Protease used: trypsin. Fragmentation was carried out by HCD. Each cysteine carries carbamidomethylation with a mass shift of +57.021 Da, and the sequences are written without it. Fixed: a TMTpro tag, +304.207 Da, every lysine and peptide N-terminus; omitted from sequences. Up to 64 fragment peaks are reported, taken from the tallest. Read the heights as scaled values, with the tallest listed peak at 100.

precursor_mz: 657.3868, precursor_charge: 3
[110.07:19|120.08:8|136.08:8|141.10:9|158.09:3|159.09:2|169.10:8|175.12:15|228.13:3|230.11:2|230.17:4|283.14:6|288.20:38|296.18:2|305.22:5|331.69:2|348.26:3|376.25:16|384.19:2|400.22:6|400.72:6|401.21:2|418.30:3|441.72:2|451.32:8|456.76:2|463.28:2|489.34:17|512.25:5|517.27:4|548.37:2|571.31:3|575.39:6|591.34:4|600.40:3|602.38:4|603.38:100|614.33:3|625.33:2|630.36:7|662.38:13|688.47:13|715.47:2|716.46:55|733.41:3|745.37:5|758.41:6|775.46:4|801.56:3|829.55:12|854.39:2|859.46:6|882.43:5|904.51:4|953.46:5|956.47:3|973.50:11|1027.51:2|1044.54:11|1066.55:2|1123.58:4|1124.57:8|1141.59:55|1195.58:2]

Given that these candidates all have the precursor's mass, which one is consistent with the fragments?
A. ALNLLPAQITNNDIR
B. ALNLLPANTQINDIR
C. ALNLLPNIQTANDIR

B
Number of matched b and y ions: 12 for A, 15 for B and 11 for C.

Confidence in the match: 0.99
Assigned peaks: [(141.10, "internal PA-CO"), (158.09, "y1-NH3"), (169.10, "internal PA"), (175.12, "y1"), (228.13, "internal LN"), (230.11, "internal TQ"), (283.14, "internal PAN"), (288.20, "y2"), (305.22, "intact tag"), (348.26, "a1"), (376.25, "b1"), (384.19, "internal PANT"), (489.34, "b2"), (512.25, "internal PANTQ"), (517.27, "y4"), (571.31, "y10++"), (575.39, "a3"), (603.38, "b3"), (625.33, "internal PANTQI"), (630.36, "y5"), (688.47, "a4"), (716.46, "b4"), (758.41, "y6"), (801.56, "a5"), (829.55, "b5"), (859.46, "y7"), (956.47, "y8-NH3"), (973.50, "y8"), (1027.51, "y9-NH3"), (1044.54, "y9"), (1123.58, "y10-H2O"), (1124.57, "y10-NH3"), (1141.59, "y10")]